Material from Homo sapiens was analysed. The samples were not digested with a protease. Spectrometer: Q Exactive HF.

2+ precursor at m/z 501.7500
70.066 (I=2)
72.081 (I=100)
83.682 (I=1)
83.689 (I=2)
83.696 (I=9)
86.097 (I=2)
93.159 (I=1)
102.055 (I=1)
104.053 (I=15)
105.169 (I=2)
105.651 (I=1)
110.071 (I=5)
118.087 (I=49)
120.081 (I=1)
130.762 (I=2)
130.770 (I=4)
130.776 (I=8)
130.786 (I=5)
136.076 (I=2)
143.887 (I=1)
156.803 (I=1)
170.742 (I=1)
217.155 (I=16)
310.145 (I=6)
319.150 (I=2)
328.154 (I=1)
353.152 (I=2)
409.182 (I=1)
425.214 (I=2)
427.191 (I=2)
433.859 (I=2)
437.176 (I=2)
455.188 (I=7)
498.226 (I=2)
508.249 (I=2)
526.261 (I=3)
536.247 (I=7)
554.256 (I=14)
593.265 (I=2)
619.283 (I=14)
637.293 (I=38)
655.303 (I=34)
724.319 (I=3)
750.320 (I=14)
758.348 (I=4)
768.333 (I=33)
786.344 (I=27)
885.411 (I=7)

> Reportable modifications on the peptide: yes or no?
Modifications to report: none.

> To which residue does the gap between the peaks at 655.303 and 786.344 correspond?
For a gap of 131.041, the match is methionine (M), with residue mass 131.040.

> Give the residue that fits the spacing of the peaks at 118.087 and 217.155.
With a residue mass of 99.068, valine (V) matches the gap of 99.068.

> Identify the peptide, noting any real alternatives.
ETSHVTMVV
Confidence: confident

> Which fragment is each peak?
72.081 -> immonium V; 118.087 -> y1; 637.293 -> b6-H2O; 655.303 -> b6; 768.333 -> b7-H2O; 786.344 -> b7; 217.155 -> y2; 104.053 -> immonium M; 554.256 -> b5; 536.247 -> b5-H2O; 885.411 -> b8; 455.188 -> b4; 110.071 -> immonium H; 758.348 -> a7; 526.261 -> a5; 319.150 -> b6-H2O++; 425.214 -> int. TSHV; 427.191 -> a4; 437.176 -> b4-H2O; 328.154 -> b6++; 102.055 -> a1

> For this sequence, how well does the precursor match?
The theoretical value, m/z 501.7499, yields a relative error of +0.3 ppm.

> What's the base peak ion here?
At m/z 72.081: immonium V, corresponding to the immonium ion of valine.